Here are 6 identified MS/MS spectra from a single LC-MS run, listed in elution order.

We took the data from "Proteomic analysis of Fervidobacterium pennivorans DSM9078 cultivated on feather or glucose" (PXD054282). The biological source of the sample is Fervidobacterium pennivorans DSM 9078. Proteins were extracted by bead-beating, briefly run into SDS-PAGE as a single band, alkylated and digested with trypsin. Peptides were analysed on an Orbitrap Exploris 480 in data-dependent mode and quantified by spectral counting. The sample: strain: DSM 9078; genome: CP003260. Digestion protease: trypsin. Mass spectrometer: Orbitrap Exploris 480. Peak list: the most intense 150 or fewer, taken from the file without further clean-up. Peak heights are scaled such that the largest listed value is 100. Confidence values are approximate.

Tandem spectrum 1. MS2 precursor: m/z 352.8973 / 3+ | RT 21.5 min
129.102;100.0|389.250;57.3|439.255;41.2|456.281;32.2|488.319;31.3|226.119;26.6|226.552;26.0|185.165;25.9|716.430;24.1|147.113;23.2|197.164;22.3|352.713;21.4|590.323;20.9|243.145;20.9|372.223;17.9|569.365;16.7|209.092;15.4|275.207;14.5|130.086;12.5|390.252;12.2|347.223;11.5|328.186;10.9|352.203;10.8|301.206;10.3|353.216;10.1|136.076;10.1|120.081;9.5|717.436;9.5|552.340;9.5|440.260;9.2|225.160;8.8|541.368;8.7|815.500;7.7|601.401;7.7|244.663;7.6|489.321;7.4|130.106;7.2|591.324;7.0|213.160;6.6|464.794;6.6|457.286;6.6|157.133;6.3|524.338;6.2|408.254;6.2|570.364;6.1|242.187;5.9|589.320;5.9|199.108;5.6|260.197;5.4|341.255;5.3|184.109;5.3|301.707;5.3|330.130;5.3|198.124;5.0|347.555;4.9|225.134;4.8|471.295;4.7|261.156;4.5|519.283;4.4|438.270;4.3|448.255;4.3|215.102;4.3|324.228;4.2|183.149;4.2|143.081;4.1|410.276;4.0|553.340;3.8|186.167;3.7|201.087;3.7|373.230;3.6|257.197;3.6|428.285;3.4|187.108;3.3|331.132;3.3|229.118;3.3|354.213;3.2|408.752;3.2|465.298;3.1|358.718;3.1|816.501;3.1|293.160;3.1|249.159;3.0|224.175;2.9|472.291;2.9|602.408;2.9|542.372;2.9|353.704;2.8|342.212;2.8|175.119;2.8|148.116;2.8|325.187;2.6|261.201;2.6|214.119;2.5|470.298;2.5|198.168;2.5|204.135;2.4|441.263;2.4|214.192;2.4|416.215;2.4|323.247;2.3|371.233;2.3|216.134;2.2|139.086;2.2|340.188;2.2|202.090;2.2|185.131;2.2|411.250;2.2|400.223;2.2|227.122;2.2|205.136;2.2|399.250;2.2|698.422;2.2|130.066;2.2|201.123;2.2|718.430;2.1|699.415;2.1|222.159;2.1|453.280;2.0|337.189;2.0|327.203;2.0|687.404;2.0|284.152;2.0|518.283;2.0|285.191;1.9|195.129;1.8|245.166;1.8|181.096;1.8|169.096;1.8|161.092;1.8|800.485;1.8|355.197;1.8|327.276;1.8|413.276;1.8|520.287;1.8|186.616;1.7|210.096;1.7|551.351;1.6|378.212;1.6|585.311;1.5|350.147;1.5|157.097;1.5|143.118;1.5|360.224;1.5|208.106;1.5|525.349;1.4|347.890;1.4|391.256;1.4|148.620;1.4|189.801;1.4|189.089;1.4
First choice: KIVDLVNKK (confidence 0.99)
Protein match: Adenosyl-chloride synthase (Ferpe_0318, H9UAB6); Protein's organism: Fervidobacterium pennivorans
Marked peaks: 129.102 (y1-18), 130.086 (y1-17), 130.106 (y1-18 13C), 147.113 (y1), 148.116 (y1 13C), 185.165 (int(IV-28)), 186.167 (int(IV-28) 13C), 186.616 (y3-17(2+)), 187.108 (int(VD-28)), 195.129 (y3(2+)), 201.123 (int(DL-28)), 213.160 (int(IV)), 214.119 (int(VN)), 214.192 (a2), 215.102 (int(VD)), 224.175 (b2-18), 225.160 (b2-17), 229.118 (int(DL)), 242.187 (b2), 243.145 (int(NK)), 244.663 (y4(2+)), 245.166 (y4(2+) 13C), 257.197 (y2-18), 275.207 (y2), 301.206 (y5(2+)), 301.707 (y5(2+) 13C), 323.247 (b3-18), 324.228 (b3-17), 327.203 (int(LVN)), 328.186 (int(IVD)), 341.255 (b3), 342.212 (int(VNK)), 347.223 (parent-17(3+)), 347.555 (parent-17(3+) 13C), 347.890 (parent-17(3+) 13C2), 358.718 (y6(2+)), 372.223 (y3-17), 373.230 (y3-17 13C), 389.250 (y3), 390.252 (y3 13C), 391.256 (y3 13C2), 399.250 (y7-18(2+)), 408.254 (y7(2+)), 408.752 (y7(2+) 13C), 428.285 (a4), 438.270 (b4-18), 439.255 (b4-17), 440.260 (b4-17 13C), 441.263 (b4-17 13C2), 456.281 (b4), 457.286 (b4 13C), 464.794 (y8(2+)), 465.298 (y8(2+) 13C), 471.295 (y4-17), 488.319 (y4), 489.321 (y4 13C), 541.368 (a5), 542.372 (a5 13C), 551.351 (b5-18), 552.340 (b5-17), 553.340 (b5-17 13C), 569.365 (b5), 570.364 (b5 13C), 601.401 (y5), 602.408 (y5 13C), 698.422 (y6-18), 716.430 (y6), 717.436 (y6 13C), 815.500 (y7), 816.501 (y7 13C)

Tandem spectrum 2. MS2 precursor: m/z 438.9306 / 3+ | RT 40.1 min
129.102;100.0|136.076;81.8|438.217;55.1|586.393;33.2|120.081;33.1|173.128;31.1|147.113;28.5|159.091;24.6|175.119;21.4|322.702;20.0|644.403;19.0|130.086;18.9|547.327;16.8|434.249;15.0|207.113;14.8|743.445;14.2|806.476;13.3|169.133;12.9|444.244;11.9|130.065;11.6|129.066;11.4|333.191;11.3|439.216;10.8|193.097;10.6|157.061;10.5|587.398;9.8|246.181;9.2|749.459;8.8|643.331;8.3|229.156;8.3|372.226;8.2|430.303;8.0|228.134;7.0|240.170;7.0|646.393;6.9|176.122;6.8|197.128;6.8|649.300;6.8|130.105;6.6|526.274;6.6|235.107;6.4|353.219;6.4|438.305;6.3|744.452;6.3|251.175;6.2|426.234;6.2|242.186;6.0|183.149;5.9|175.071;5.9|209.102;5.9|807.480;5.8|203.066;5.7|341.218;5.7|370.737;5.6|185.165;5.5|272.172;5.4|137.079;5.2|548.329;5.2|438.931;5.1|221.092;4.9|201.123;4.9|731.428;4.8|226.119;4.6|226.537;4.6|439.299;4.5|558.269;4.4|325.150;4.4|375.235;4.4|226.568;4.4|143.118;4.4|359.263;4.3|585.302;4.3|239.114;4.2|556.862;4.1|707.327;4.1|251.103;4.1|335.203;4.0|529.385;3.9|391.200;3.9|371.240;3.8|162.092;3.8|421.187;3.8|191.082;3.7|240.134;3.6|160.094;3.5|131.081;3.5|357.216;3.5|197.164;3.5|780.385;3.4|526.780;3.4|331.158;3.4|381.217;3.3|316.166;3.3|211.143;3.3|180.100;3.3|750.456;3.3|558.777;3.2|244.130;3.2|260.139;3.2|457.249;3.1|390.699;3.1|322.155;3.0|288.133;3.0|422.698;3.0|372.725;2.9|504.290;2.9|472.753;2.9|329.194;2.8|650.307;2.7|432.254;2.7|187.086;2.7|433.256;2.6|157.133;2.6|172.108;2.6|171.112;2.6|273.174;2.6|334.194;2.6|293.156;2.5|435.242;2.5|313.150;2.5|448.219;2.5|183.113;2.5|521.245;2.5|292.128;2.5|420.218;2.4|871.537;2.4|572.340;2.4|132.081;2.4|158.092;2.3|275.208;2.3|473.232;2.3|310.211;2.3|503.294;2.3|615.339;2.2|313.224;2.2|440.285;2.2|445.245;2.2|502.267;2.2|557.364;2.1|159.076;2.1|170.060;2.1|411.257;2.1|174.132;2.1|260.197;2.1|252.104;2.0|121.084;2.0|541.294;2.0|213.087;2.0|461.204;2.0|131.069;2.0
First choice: SDKLKPVLTWK (confidence 0.99)
Protein match: Alanine racemase (Ferpe_1270, H9UCV7); Protein's organism: Fervidobacterium pennivorans
Marked peaks: 129.102 (y1-18), 130.086 (y1-17), 130.105 (y1-18 13C), 147.113 (y1), 159.091 (immonium W), 160.094 (immonium W 13C), 175.071 (a2), 203.066 (b2), 313.150 (b3-18), 316.166 (y2-17), 331.158 (b3), 333.191 (y2), 334.194 (y2 13C), 335.203 (b6(2+)), 372.226 (y6(2+)), 372.725 (y6(2+) 13C), 426.234 (b4-18), 438.931 (parent(3+)), 444.244 (b4), 445.245 (b4 13C), 547.327 (y4), 548.329 (y4 13C), 556.862 (y9(2+)), 557.364 (y9(2+) 13C), 572.340 (b5), 646.393 (y5), 743.445 (y6), 744.452 (y6 13C), 871.537 (y7)
Apparently also in the isolation window: AGYGVAIVK/2 at m/z 439.26, with 129.066 (b2), 246.181 (y2), 292.128 (b3), 359.263 (y3), 430.303 (y4), 448.219 (b5), 586.393 (y6), 749.459 (y7), 806.476 (y8)

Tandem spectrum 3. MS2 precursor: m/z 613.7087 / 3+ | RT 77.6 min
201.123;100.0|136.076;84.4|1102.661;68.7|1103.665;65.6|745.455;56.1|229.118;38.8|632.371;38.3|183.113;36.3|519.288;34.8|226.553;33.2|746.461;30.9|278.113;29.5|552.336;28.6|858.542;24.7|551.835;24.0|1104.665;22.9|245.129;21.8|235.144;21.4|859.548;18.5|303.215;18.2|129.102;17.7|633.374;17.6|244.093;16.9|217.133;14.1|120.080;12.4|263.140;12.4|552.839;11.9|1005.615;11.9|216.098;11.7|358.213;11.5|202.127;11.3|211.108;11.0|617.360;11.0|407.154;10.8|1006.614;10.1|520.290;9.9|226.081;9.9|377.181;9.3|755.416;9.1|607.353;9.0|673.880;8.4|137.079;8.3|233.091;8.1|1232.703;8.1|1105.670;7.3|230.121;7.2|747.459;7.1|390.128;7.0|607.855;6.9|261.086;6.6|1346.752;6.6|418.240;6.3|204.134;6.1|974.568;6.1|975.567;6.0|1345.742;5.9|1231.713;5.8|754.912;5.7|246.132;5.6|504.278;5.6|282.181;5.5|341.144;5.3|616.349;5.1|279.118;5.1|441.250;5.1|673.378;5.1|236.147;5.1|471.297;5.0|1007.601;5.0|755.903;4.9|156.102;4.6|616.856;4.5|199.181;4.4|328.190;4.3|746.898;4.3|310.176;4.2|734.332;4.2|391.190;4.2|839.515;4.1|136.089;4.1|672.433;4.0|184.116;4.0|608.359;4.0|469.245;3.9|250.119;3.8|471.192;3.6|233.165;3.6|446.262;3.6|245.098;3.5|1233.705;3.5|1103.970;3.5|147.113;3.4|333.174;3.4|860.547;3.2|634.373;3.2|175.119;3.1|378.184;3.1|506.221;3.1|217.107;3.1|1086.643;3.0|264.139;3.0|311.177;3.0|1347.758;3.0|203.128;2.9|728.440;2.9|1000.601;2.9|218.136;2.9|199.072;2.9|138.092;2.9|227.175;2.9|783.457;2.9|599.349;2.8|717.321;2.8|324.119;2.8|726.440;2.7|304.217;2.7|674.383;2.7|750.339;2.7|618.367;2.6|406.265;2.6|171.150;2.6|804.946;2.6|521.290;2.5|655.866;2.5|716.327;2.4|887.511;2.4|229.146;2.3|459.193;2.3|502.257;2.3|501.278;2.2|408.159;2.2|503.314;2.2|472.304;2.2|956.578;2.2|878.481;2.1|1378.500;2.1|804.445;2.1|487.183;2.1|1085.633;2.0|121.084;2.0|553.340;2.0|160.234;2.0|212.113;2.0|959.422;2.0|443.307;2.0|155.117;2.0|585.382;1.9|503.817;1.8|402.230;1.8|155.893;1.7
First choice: LKLYHALLSQLLIEGK (confidence 0.95)
Protein match: Redox-sensing transcriptional repressor Rex (rex, H9UBT4); Protein's organism: Fervidobacterium pennivorans
Marked peaks: 129.102 (y1-18), 136.076 (immonium Y), 137.079 (immonium Y 13C), 147.113 (y1), 204.134 (y2), 333.174 (y3), 446.262 (y4), 632.371 (b11-17(2+)), 672.433 (y6), 726.440 (b6), 745.455 (b13-17(2+)), 783.457 (y7-17), 839.515 (b7), 887.511 (y8), 1000.601 (y9)

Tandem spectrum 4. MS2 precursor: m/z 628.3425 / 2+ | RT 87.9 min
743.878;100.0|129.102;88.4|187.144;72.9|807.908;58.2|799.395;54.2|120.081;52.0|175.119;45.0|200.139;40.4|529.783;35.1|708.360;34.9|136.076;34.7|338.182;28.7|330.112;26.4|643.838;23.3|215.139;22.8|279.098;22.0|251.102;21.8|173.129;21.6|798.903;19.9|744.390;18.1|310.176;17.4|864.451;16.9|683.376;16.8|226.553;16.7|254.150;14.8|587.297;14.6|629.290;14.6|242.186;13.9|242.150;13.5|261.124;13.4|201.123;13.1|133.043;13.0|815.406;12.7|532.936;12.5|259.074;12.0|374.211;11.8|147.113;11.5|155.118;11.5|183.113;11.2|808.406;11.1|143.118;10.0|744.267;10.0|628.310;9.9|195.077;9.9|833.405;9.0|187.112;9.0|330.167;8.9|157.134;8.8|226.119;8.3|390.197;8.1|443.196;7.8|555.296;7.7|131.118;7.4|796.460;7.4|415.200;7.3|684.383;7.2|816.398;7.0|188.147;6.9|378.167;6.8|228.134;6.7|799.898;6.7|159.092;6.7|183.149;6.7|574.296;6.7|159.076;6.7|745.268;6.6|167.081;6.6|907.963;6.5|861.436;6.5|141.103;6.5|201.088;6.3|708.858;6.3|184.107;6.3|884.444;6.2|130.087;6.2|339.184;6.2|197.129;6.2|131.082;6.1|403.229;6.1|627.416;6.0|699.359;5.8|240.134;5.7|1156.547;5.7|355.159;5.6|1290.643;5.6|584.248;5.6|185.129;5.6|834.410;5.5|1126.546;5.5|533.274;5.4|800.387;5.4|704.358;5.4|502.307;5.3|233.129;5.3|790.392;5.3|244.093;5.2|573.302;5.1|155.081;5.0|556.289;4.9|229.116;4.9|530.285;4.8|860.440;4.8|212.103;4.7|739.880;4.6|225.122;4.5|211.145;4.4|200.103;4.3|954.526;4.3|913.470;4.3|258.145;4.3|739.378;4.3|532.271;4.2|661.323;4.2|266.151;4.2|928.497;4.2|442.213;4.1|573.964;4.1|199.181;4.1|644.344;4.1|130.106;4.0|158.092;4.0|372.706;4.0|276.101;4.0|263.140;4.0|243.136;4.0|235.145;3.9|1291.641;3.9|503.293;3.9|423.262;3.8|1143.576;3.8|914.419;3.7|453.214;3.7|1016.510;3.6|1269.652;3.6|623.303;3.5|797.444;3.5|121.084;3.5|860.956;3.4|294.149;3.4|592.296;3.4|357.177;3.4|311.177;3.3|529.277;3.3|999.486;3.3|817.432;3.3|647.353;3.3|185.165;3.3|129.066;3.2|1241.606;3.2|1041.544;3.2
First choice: QM[Oxidation]ALLPYLKY (confidence 0.90)
Protein match: Small ribosomal subunit protein bS18 (rpsR, H9UA38); Protein's organism: Fervidobacterium pennivorans
Marked peaks: 136.076 (immonium Y), 212.103 (b2-64), 259.074 (b2-17), 276.101 (b2), 310.176 (y2), 311.177 (y2 13C), 330.112 (b3-17), 423.262 (y3), 442.213 (b4-18), 443.196 (b4-17), 555.296 (b5-18), 556.289 (b5-17), 573.302 (b5), 683.376 (y5), 684.383 (y5 13C), 796.460 (y6), 815.406 (b7-18), 816.398 (b7-17), 928.497 (b8-18)

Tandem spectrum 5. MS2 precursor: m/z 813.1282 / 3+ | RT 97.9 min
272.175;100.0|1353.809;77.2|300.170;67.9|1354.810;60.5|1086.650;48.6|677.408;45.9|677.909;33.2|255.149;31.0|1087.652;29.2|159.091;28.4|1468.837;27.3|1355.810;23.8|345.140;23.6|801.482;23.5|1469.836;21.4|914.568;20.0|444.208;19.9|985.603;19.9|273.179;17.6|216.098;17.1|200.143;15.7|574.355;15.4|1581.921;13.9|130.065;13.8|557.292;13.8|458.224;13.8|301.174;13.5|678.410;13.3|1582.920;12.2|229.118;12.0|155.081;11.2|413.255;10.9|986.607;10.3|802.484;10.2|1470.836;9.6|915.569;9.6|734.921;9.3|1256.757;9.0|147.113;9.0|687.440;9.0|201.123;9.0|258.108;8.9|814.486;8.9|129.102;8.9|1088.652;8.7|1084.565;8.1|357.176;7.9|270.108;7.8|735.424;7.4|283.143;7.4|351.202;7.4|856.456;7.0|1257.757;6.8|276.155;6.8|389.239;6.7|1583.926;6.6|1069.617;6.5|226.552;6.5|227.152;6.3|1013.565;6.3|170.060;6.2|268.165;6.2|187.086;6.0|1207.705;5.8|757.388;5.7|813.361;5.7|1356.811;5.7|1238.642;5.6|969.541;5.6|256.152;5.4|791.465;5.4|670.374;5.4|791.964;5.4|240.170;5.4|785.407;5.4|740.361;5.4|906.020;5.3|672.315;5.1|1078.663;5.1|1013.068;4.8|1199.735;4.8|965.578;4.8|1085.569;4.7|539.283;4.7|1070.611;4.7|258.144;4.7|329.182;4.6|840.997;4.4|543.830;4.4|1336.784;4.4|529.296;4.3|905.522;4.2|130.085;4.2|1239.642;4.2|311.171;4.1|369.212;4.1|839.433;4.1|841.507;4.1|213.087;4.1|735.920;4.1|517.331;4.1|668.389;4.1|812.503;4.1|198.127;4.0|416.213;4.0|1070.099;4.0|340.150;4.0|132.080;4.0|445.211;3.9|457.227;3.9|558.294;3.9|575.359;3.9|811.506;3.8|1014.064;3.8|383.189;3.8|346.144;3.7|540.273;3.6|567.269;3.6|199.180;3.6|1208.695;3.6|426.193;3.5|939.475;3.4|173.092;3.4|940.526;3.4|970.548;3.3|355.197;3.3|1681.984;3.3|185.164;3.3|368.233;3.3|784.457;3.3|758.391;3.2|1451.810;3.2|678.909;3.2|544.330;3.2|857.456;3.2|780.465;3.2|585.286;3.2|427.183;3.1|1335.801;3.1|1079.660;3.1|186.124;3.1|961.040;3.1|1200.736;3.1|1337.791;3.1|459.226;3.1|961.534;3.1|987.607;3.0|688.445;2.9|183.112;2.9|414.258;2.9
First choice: WLLSQEVIDPGITALNLGKIEK (confidence 0.99)
Protein match: ABC-type dipeptide transport system, periplasmic component (Ferpe_1462, H9UDD8); Protein's organism: Fervidobacterium pennivorans
Marked peaks: 129.102 (y1-18), 130.085 (y1-17), 147.113 (y1), 155.081 (int(PG)), 159.091 (immonium W), 173.092 (int(TA)), 183.112 (int(LS-18)), 186.124 (int(GK)), 201.123 (int(LS)), 213.087 (int(DP)), 216.098 (int(SQ)), 229.118 (int(EV)), 258.108 (int(QE)), 258.144 (y2-18), 268.165 (int(PGI)), 270.108 (int(DPG)), 272.175 (a2), 273.179 (a2 13C), 276.155 (y2), 300.170 (b2), 301.174 (b2 13C), 311.171 (int(LSQ-18)), 329.182 (int(LSQ)), 345.140 (int(SQE)), 346.144 (int(SQE) 13C), 357.176 (int(QEV)), 369.212 (int(PGIT)), 383.189 (int(IDPG)), 389.239 (y3), 413.255 (b3), 414.258 (b3 13C), 444.208 (int(SQEV)), 445.211 (int(SQEV) 13C), 457.227 (int(EVID)), 458.224 (int(LSQE)), 459.226 (int(LSQE) 13C), 517.331 (y4), 543.830 (y10(2+)), 544.330 (y10(2+) 13C), 574.355 (y5), 575.359 (y5 13C), 677.408 (y13(2+)), 677.909 (y13(2+) 13C), 678.410 (y13(2+) 13C2), 678.909 (y13(2+) 13C3), 687.440 (y6), 688.445 (y6 13C), 734.921 (y14(2+)), 735.424 (y14(2+) 13C), 735.920 (y14(2+) 13C2), 740.361 (b6-17), 757.388 (b6), 758.391 (b6 13C), 784.457 (y7-17), 791.465 (y15(2+)), 791.964 (y15(2+) 13C), 801.482 (y7), 802.484 (y7 13C), 839.433 (b7-17), 840.997 (y16(2+)), 856.456 (b7), 857.456 (b7 13C), 905.522 (y17(2+)), 906.020 (y17(2+) 13C), 914.568 (y8), 915.569 (y8 13C), 961.040 (y18-17(2+)), 961.534 (y18-17(2+) 13C), 969.541 (b8), 970.548 (b8 13C), 985.603 (y9), 986.607 (y9 13C), 987.607 (y9 13C2), 1013.068 (y19(2+)), 1013.565 (y19(2+) 13C), 1014.064 (y19(2+) 13C2), 1084.565 (b9), 1085.569 (b9 13C), 1086.650 (y10), 1087.652 (y10 13C), 1088.652 (y10 13C2), 1199.735 (y11), 1200.736 (y11 13C), 1238.642 (b11), 1239.642 (b11 13C), 1256.757 (y12), 1257.757 (y12 13C), 1335.801 (y13-18), 1336.784 (y13-17), 1337.791 (y13-17 13C), 1353.809 (y13), 1354.810 (y13 13C), 1355.810 (y13 13C2), 1356.811 (y13 13C3), 1451.810 (y14-17), 1468.837 (y14), 1469.836 (y14 13C), 1470.836 (y14 13C2), 1581.921 (y15), 1582.920 (y15 13C), 1583.926 (y15 13C2)

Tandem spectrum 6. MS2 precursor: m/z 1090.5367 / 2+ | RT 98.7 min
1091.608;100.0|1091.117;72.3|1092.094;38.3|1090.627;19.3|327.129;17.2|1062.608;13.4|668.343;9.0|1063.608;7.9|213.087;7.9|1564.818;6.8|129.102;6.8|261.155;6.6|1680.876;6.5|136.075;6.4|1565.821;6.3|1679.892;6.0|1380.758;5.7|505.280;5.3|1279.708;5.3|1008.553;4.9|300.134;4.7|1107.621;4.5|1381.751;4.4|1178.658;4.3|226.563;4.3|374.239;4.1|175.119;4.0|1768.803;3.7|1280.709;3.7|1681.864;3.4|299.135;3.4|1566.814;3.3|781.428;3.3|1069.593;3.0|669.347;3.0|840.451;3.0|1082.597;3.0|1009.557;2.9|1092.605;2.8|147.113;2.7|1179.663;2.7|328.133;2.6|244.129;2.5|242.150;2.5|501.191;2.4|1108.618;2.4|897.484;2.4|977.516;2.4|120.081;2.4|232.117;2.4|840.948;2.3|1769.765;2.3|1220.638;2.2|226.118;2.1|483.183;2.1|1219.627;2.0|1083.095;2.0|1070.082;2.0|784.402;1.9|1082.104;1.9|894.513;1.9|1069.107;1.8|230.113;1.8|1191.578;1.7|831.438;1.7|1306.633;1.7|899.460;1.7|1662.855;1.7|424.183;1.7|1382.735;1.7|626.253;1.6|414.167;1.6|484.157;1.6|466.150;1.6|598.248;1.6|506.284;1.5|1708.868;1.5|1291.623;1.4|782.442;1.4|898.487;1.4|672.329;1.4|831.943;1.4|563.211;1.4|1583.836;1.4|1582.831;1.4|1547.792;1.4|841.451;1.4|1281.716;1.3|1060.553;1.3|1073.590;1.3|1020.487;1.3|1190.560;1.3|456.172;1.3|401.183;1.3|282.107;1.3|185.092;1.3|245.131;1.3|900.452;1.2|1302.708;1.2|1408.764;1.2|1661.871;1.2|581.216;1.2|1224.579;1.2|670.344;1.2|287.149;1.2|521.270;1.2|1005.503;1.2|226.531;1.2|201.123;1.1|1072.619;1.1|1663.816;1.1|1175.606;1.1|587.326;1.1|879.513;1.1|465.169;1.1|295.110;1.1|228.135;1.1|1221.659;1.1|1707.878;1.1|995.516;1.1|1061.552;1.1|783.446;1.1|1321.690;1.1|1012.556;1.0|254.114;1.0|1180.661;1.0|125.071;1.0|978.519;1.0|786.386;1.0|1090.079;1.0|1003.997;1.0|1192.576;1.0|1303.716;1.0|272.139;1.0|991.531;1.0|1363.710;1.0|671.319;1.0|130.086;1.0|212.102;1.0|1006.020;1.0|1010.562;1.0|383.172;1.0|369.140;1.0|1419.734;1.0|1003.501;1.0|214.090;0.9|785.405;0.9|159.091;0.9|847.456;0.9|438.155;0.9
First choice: SSPDNPW[Oxidation]TTAVNLIYMLNK (confidence 0.99)
Protein match: Serine-pyruvate aminotransferase/archaeal aspartate aminotransferase (Ferpe_0342, H9UAE0); Protein's organism: Fervidobacterium pennivorans
Marked peaks: 129.102 (y1-18), 130.086 (y1-17), 136.075 (immonium Y), 147.113 (y1), 159.091 (immonium W), 244.129 (a3), 254.114 (b3-18), 261.155 (y2), 327.129 (int(PDN)), 328.133 (int(PDN) 13C), 369.140 (b4-18), 374.239 (y3), 383.172 (int(PW[Oxidation]T-18)), 401.183 (int(PW[Oxidation]T)), 424.183 (int(PDNP)), 483.183 (b5-18), 501.191 (b5), 505.280 (y4), 506.284 (y4 13C), 581.216 (b6-17), 598.248 (b6), 626.253 (int(PDNPW[Oxidation])), 668.343 (y5), 669.347 (y5 13C), 670.344 (y5 13C2), 781.428 (y6), 831.438 (y14-18(2+)), 831.943 (y14-18(2+) 13C), 840.451 (y14(2+)), 840.948 (y14(2+) 13C), 841.451 (y14(2+) 13C2), 894.513 (y7), 991.531 (y8-17), 1003.501 (y17(2+)), 1003.997 (y17(2+) 13C), 1008.553 (y8), 1009.557 (y8 13C), 1010.562 (y8 13C2), 1107.621 (y9), 1108.618 (y9 13C), 1178.658 (y10), 1179.663 (y10 13C), 1180.661 (y10 13C2), 1279.708 (y11), 1280.709 (y11 13C), 1281.716 (y11 13C2), 1380.758 (y12), 1381.751 (y12 13C), 1564.818 (y13-18), 1565.821 (y13-18 13C), 1566.814 (y13-18 13C2), 1582.831 (y13), 1583.836 (y13 13C), 1661.871 (y14-18), 1662.855 (y14-17), 1679.892 (y14)